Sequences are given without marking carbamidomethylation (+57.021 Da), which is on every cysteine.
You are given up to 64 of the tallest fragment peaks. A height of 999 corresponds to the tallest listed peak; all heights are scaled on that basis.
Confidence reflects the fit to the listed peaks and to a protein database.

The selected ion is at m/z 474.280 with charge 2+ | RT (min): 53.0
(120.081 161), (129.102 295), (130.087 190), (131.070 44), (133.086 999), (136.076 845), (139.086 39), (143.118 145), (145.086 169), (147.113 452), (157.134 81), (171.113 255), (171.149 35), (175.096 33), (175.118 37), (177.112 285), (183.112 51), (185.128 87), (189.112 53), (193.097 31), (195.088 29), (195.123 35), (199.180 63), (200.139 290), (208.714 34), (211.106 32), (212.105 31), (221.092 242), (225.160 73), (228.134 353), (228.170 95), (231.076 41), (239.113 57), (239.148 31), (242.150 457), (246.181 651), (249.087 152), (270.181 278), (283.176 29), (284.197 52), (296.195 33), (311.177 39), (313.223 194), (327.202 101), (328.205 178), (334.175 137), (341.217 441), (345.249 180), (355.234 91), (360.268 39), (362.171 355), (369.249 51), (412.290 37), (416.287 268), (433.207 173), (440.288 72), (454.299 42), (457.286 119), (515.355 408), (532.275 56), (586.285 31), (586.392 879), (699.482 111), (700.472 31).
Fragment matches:
ion	m/z
y1	147.113
y2	246.181
y3	345.249
y4	416.287
y5	515.355
y6	586.392
y7	699.482
b2	249.087
b3	362.171
b4	433.207
b5	532.275
y1-18	129.102
y1-17	130.087
y2-18	228.170
b2-18	231.076
a2	221.092
a3	334.175
int(AV-28)	143.118
int(LA-28)	157.134
int(AV)	171.113
int(LA)	185.128
int(AVA)	242.150
int(VAV)	270.181
int(LAV)	284.197
int(AVAV)	341.217
int(LAVA)	355.234
int(VAVV)	369.249
imm. Y	136.076
Best candidate: [Formyl]-GYLAVAVVK
Probability correct: 90%
Runners-up: none
PTMs: formylation on the N-terminus
Elemental formula: C45H74N10O12
Theoretical neutral mass: 946.5488 Da
Matched intensity: 66%
From protein: Serotransferrin (TF, Q29443)
Observed mass: 946.545 Da
Order not fixed by the main ion series: G1-Y2

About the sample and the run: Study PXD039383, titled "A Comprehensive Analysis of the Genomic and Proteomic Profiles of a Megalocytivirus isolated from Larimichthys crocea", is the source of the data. In terms of species, the sample is from Megalocytivirus sp. The enzyme used for digestion was trypsin. Fragmentation by HCD; spectra measured on Q Exactive HF.